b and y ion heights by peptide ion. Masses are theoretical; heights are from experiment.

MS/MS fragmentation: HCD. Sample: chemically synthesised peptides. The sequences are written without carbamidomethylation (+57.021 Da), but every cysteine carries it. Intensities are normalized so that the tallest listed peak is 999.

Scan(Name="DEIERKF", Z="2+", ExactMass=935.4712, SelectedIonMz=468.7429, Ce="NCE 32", peak_mz=np.array([166.0863, 245.0768, 294.1812, 346.7081, 358.1609, 386.2034, 411.2294, 450.2823, 579.3250, 692.4090, 771.3995, 821.4516]), abundance=np.array([100, 509, 60, 290, 30, 20, 90, 230, 799, 999, 80, 30]), label=["y1", "b2", "y2", "y5^2", "b3", "b6^2", "y6^2", "y3", "y4", "y5", "b6", "y6"])

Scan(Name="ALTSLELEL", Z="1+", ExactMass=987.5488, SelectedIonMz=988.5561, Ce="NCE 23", peak_mz=np.array([261.1445, 286.1761, 373.2082, 374.2286, 486.2922, 503.2711, 615.3348, 616.3552, 703.3873, 728.4189, 804.4349, 857.4615]), abundance=np.array([20, 30, 70, 30, 210, 80, 999, 70, 50, 879, 70, 889]), label=["y2", "b3", "b4", "y3", "b5", "y4", "b6", "y5", "y6", "b7", "y7", "b8"])

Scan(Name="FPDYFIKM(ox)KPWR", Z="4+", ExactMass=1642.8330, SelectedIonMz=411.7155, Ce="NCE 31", peak_mz=np.array([175.1190, 229.6292, 245.1284, 293.6766, 325.5250, 360.1554, 361.1983, 367.1943, 374.5478, 428.9023, 431.2418, 458.2510, 467.2445, 487.7838, 499.5955, 523.2188, 561.3181, 586.3460, 642.8497, 700.3632, 733.3814, 861.4764, 974.5604, 1121.6288]), abundance=np.array([180, 140, 20, 20, 10, 50, 100, 110, 40, 60, 280, 999, 80, 260, 509, 240, 370, 320, 400, 500, 220, 170, 60, 10]), label=["y1", "y3^2", "b2", "y4^2", "y7^3", "b3", "y2", "y5^2", "y8^3", "y9^3", "y6^2", "y3", "y10^3", "y7^2", "y11^3", "b4", "y8^2", "y4", "y9^2", "y10^2", "y5", "y6", "y7", "y8"])

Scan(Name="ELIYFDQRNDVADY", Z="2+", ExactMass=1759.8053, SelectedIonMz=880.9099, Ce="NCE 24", peak_mz=np.array([182.0812, 243.1339, 297.1081, 356.2180, 368.1452, 519.2813, 647.8068, 697.3409, 703.3046, 732.8595, 759.8466, 790.3730, 852.3846, 980.4432, 1095.4701, 1242.5386, 1294.6062, 1393.6747, 1405.6019, 1464.7118, 1518.6859]), abundance=np.array([300, 999, 460, 519, 200, 110, 180, 100, 100, 60, 90, 240, 160, 200, 270, 460, 160, 270, 589, 170, 90]), label=["y1", "b2", "y2", "b3", "y3", "b4", "b10^2", "b11^2", "y11^2", "b12^2", "y12^2", "b13^2", "y7", "y8", "y9", "y10", "b10", "b11", "y11", "b12", "y12"])

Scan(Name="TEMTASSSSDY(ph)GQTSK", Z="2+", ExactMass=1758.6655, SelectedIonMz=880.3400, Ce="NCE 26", peak_mz=np.array([147.1128, 231.0975, 234.1448, 335.1925, 362.1380, 463.1857, 520.2725, 534.2228, 613.7323, 621.2549, 649.2509, 699.7747, 763.3022, 765.2949, 878.3292, 965.3612, 1052.3932, 1139.4253, 1226.4573, 1297.4944, 1398.5421, 1529.5825]), abundance=np.array([30, 440, 100, 140, 140, 150, 100, 140, 30, 30, 40, 120, 100, 410, 110, 400, 430, 569, 999, 400, 250, 90]), label=["y1", "b2", "y2", "y3", "b3", "b4", "y5", "b5", "y11^2", "b6", "y12^2", "y13^2", "y6", "y14^2", "y7", "y8", "y9", "y10", "y11", "y12", "y13", "y14"])

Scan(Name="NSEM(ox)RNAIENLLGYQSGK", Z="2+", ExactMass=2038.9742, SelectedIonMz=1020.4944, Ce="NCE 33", peak_mz=np.array([147.1128, 204.1343, 291.1663, 419.2249, 531.2377, 582.2882, 588.2591, 639.3097, 644.8011, 752.3937, 819.3414, 932.4254, 1061.4680, 1108.5634, 1175.5110, 1288.5950, 1401.6791, 1458.7006, 1621.7639]), abundance=np.array([197, 426, 950, 360, 147, 410, 213, 999, 147, 475, 98, 213, 164, 213, 131, 164, 213, 246, 180]), label=["y1", "y2", "y3", "y4", "b9^2", "y5", "b10^2", "y6", "b11^2", "y7", "b7", "b8", "b9", "y10", "b10", "b11", "b12", "b13", "b14"])

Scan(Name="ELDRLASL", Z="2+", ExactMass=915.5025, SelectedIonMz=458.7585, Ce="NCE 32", peak_mz=np.array([132.1019, 219.1339, 243.1339, 290.1711, 514.2620, 559.3562, 627.3461, 674.3832, 698.3832, 785.4152, 787.4672]), abundance=np.array([999, 619, 30, 20, 140, 90, 80, 579, 260, 470, 100]), label=["y1", "y2", "b2", "y3", "b4", "y5", "b5", "y6", "b6", "b7", "y7"])

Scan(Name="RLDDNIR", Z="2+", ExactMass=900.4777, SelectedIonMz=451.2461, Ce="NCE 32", peak_mz=np.array([175.1190, 270.1924, 288.2030, 364.1903, 385.2194, 402.2459, 500.2463, 517.2729, 614.2892, 632.2998, 727.3734, 745.3839]), abundance=np.array([739, 90, 110, 160, 490, 939, 999, 529, 889, 400, 210, 529]), label=["y1", "b2", "y2", "b6^2", "b3", "y3", "b4", "y4", "b5", "y5", "b6", "y6"])

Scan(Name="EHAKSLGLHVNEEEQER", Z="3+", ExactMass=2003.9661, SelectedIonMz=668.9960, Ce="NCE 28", peak_mz=np.array([175.1190, 267.1088, 338.1459, 432.2201, 487.2643, 536.7985, 561.2627, 585.2627, 641.8047, 658.3413, 670.3155, 690.3053, 726.8575, 770.3735, 819.3479, 834.4210, 869.9396, 933.3908, 1032.4592, 1169.5182]), abundance=np.array([189, 567, 270, 81, 351, 135, 108, 378, 81, 81, 162, 135, 108, 486, 162, 486, 918, 999, 513, 108]), label=["y1", "b2", "b3", "y3", "b9^2", "b10^2", "y4", "y9^2", "y10^2", "b12^2", "y11^2", "y5", "y12^2", "y13^2", "y6", "y14^2", "y15^2", "y7", "y8", "y9"])